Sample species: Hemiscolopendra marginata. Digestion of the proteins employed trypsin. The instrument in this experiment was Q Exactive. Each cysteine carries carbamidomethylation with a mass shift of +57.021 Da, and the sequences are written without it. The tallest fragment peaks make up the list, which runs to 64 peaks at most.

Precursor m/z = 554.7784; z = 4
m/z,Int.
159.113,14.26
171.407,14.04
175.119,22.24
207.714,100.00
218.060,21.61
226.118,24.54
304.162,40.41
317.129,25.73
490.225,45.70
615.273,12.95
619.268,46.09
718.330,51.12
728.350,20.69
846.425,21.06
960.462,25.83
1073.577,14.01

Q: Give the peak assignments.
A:
175.119 → y1 +R
304.162 → y2 +E
490.225 → y4 +GE
619.268 → y5 +E
718.330 → y6 +V
846.425 → y7 +K
960.462 → y8 +N
1073.577 → y9 +L
728.350 → b6
218.060 → internal CG
317.129 → internal VCG

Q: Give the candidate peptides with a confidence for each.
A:
- ICRPNSVCGVLNKVEGEER | 0.99

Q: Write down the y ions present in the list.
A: y1, y2, y4, y5, y6, y7, y8 and y9.

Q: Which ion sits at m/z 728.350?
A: The peak at m/z 728.350 belongs to b6, i.e. the first 6 residues (ICRPNS), charge 1+.

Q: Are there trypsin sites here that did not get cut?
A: Yes: after K13 (1 in all).